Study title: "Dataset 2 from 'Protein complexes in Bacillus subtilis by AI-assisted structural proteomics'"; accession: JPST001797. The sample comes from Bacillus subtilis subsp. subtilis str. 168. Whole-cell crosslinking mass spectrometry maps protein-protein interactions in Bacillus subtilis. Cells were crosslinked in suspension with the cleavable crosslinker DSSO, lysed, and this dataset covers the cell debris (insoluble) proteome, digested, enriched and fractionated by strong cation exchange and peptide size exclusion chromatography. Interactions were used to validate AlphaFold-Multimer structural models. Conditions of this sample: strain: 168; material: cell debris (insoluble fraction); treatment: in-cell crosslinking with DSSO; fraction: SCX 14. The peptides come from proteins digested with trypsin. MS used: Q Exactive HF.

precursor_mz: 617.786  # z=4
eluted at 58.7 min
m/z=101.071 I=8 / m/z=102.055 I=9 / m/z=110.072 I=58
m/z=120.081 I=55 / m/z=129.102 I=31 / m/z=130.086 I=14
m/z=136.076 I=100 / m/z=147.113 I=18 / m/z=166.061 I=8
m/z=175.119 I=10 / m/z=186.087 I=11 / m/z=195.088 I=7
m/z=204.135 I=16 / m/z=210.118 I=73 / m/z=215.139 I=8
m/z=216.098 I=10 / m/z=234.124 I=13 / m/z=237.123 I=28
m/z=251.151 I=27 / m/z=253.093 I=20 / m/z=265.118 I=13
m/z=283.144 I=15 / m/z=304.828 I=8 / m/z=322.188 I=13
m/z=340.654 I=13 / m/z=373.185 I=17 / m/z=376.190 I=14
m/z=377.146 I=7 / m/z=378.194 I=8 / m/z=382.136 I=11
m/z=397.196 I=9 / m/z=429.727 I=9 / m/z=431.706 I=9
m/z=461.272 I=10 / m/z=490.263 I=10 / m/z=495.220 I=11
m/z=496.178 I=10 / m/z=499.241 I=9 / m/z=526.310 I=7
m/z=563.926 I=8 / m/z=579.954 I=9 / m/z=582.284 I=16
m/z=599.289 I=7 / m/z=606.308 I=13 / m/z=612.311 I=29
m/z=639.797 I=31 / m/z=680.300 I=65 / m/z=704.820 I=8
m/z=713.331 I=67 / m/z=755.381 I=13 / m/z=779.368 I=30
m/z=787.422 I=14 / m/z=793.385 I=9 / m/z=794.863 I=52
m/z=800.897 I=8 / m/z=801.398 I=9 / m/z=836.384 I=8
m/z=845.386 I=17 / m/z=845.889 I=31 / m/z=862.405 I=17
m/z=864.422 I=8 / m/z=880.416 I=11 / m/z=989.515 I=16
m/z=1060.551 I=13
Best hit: LAHGGEDVTYFDNFFHQTGQGK
Match confidence: firm, 98%
Also possible: n/a
Formula: C111H154N30O35; Calculated monoisotopic mass: 2467.1193 Da; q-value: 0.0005; From protein: Lipoteichoic acid synthase 1 (ltaS1, Q797B3); Position in protein: 275-296; Stretches of unproven order: L1-H3, G4-E6, N13-F15, H16-Q17, T18-Q20
Peak identities:
immonium Q 101.071
immonium E 102.055
immonium H 110.072
immonium F 120.081
y1-H2O 129.102
y1-NH3 130.086
immonium Y 136.076
y1 147.113
GQ internal 186.087
HG internal 195.088
y2 204.135
y5-NH3^2 237.123
TY internal 265.118
b6^2 283.144
b3 322.188
b7^2 340.654
FDN internal 377.146
y7^2 378.194
b9-H2O^2 431.706
y5 490.263
y14^3 563.926
y10^2 582.284
y11^2 639.797
b7 680.300
y12-NH3^2 704.820
y12^2 713.331
y7 755.381
b8 779.368
y13^2 794.863
y14-H2O^2 836.384
y14^2 845.386
y14^2 13C 845.889
b9-H2O 862.405
b9 880.416